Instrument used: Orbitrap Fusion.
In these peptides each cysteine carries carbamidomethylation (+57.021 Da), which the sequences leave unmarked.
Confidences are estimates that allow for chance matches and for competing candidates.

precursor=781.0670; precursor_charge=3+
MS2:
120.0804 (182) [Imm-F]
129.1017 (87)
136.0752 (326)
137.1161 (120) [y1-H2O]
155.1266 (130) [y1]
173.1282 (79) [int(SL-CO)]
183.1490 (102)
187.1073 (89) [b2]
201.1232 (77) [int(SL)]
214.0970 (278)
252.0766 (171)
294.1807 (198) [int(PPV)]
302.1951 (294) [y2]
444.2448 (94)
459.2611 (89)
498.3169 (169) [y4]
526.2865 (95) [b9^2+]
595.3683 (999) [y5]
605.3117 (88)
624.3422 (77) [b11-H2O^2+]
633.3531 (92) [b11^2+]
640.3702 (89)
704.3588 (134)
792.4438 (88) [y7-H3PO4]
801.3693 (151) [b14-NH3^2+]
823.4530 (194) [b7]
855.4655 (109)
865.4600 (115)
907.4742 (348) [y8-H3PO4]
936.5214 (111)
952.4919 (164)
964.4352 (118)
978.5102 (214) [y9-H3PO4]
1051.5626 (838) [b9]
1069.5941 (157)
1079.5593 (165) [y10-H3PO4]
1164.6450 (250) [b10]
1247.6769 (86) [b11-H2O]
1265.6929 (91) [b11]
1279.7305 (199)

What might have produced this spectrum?
* VSLER(+10)LDLDLTADS(ph)QPPVFK(+8) (confidence 99%)

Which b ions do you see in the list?
b2, b7, b9, b10 and b11.